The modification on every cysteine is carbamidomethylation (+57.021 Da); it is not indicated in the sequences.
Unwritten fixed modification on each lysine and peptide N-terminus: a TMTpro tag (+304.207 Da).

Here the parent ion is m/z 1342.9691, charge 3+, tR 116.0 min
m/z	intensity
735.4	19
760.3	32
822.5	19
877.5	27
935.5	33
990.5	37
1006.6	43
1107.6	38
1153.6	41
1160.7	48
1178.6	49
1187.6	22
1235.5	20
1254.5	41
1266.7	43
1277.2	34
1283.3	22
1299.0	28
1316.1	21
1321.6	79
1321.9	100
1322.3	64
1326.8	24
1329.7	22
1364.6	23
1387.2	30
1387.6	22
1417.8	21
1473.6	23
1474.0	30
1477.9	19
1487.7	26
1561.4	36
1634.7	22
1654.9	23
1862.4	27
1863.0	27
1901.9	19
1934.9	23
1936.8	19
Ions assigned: 760.3 (y6) | 877.5 (b5) | 990.5 (b6) | 1153.6 (b7) | 1187.6 (y16^2+) | 1235.5 (y17-H2O^2+) | 1254.5 (y10) | 1266.7 (b8) | 1316.1 (y18-NH3^2+ or y18-H2O^2+) | 1329.7 (b16^2+) | 1387.2 (b17^2+) | 1487.7 (b19^2+) | 1634.7 (b21^2+) | 1862.4 (b25^2+)
Interpretation: SEENILYLLCNPWCKEDTVFM(ox)PDEDER
How sure: good
Other possibilities: -
Modified residues: oxidation on M21 | Error: -3.2 ppm | Matched intensity: 32% | Cleavages seen: 10 of 26 | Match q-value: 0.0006 | Protein: Protein-glutamine gamma-glutamyltransferase 4 (TGM4, A0A5F8AHV0) | Residues: 129-155 | Species: Macaca mulatta | Measured neutral mass: 4025.885 Da | Residues the ladder does not order: S1-I5, L9-N11, P12-E16, T18-V19, F20-M21, P22-D25, E26-R27

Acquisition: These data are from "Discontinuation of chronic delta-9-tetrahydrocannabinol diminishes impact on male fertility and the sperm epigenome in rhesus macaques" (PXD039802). organism=Macaca mulatta. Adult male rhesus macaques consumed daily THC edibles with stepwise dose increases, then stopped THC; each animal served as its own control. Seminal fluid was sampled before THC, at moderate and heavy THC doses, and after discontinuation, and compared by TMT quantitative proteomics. The sample: run type: fraction series; material: seminal fluid; mixed conditions: pre-THC, moderate THC, heavy THC and post-discontinuation samples plus pooled reference. Cleaved with trypsin. Instrument = Orbitrap Fusion. Low-resolution MS/MS; allow 0.5 m/z on fragment masses.